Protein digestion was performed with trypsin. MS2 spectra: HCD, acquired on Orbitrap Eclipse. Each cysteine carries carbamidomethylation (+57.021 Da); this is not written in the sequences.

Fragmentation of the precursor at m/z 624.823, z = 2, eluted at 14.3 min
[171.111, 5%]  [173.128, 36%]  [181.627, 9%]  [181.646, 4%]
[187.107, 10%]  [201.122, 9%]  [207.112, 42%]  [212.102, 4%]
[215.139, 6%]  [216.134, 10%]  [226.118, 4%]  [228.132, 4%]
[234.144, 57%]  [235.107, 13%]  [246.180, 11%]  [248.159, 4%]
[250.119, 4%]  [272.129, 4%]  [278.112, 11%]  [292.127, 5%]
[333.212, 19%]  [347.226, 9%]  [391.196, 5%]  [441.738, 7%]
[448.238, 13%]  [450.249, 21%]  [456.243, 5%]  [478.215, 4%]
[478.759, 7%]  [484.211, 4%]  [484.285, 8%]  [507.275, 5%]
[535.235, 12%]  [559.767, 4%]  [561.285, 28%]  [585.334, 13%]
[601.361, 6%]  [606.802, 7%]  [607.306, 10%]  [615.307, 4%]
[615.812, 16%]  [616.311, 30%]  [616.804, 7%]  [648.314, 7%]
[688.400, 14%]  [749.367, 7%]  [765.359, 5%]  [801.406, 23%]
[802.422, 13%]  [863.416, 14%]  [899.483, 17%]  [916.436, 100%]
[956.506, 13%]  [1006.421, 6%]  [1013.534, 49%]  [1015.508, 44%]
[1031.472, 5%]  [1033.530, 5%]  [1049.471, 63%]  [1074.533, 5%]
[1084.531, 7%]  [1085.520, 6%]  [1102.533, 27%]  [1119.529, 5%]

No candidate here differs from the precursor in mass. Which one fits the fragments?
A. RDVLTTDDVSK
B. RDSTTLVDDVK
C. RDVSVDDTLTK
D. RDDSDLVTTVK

Option A, RDVLTTDDVSK. The counts of b and y ions that match are 10 for A, 3 for B, 2 for C and 3 for D.

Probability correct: 99%
Fragment matches: b8 = 916.436, y2 = 234.144, b9 = 1015.508, prec-NH3++ = 616.311, b10 = 1102.533, b7 = 801.406, y3 = 333.212, prec-H2O++ = 615.812, y4 = 448.238, b5 = 585.334, internal VS = 187.107, y2-H2O = 216.134, b4 = 484.285, b10-H2O = 1084.531, internal LT = 215.139, y7 = 765.359, y10-H2O = 1074.533
Likely also present: TVGENTLGDDTK/2 at m/z 625.30, with b2 = 201.122, y2 = 248.159, y4 = 478.215, y5 = 535.235, y6 = 648.314, y7 = 749.367, y10 = 1049.471